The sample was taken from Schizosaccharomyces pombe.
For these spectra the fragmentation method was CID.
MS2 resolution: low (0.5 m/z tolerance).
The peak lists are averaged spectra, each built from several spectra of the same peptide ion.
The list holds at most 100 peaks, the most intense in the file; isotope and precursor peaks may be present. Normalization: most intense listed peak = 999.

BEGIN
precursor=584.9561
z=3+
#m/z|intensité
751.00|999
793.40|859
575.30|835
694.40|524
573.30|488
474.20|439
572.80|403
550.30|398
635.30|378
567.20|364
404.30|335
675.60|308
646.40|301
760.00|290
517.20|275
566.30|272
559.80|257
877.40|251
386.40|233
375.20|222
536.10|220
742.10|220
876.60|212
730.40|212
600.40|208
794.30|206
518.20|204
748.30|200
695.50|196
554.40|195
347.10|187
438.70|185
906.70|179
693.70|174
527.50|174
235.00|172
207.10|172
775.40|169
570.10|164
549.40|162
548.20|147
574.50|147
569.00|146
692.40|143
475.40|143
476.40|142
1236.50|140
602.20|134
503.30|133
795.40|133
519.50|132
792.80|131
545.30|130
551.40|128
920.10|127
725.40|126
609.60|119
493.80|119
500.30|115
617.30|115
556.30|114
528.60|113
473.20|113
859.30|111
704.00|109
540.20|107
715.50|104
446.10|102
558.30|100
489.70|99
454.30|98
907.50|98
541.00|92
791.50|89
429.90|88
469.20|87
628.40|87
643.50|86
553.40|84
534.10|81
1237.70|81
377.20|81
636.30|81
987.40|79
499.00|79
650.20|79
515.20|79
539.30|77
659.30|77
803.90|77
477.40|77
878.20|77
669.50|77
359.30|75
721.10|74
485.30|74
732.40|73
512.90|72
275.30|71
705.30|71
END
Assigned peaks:
* 275.30 = y(2) +QK
* 404.30 = y(3) +E
* 517.20 = y(4) +I
* 646.40 = y(5) +E
* 775.40 = y(6) +E
* 876.60 = y(7) +T
* 438.70 = y(7)++
* 503.30 = y(8)++ +E
* 559.80 = y(9)++ +L
* 609.60 = y(10)++ +V
* 659.30 = y(11)++ +V
* 760.00 = y(13)++ +DS
* 235.00 = b(2) +SF
* 536.10 = b(5) +DSV
* 635.30 = b(6) +V
* 748.30 = b(7) +L
* 877.40 = b(8) +E
* 489.70 = b(9)++ +T
* 554.40 = b(10)++ +E
* 1236.50 = b(11) +E
* 675.60 = b(12)++ +I
* 803.90 = b(14)++ +EQ
* 500.30 = y(4)-NH3
* 987.40 = y(8)-H2O
* 751.00 = y(13)-H2O++
* 617.30 = b(6)-H2O
* 207.10 = a(2)
* 636.30 = b(6) 13C
* 1237.70 = b(11) 13C
Best match: SFDSVVLETEEIEQK
How sure: almost certain
Modifications: none; Monoisotopic mass: 1751.8465 Da; Matched intensity: 33%; Bond coverage: 12 of 14; From protein: INO80 complex subunit 3 (iec3, O94704); Location: 17-31; Taxon: Schizosaccharomyces pombe; Residues whose order the peaks leave open: S1-F2, D3-S4